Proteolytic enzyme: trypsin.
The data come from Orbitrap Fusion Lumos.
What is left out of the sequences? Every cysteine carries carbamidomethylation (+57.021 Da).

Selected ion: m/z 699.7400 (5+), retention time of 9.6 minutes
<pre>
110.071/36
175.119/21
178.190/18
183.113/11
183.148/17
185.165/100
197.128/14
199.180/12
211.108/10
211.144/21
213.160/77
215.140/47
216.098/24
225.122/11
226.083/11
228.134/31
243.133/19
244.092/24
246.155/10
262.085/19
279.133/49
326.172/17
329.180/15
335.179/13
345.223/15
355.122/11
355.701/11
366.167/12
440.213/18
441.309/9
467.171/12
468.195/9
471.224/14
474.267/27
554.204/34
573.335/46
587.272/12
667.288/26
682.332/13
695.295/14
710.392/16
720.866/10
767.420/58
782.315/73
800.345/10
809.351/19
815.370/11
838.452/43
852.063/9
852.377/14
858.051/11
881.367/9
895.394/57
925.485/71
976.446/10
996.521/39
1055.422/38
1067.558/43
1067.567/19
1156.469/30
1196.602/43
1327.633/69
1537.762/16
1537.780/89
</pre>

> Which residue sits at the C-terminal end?
Arginine (R)

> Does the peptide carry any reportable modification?
None to report.

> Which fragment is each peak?
175.119	y(1)
246.155	y(2)
345.223	y(3)
474.267	y(4)
573.335	y(5)
710.392	y(6)
355.701	y(6)++
767.420	y(7)
838.452	y(8)
925.485	y(9)
996.521	y(10)
1067.558	y(11)
1196.602	y(12)
1327.633	y(13)
720.866	y(14)++
1537.780	y(15)
213.160	b(2)
185.165	a(2)
183.148	PL-CO internal
211.144	PL internal
216.098	SAG internal
226.083	NE-H2O internal
228.134	LN internal
244.092	NE internal
471.224	PLME internal
110.071	immonium H

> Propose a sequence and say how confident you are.
VLLNEGANIEDHNENGHTPLMEAASAGHVEVAR (firm)
Another precursor seems to contribute: ELTCLDLSCCK (2+), giving b(2) 243.133, y(3) 467.171, y(4) 554.204, y(5) 667.288, y(6) 782.315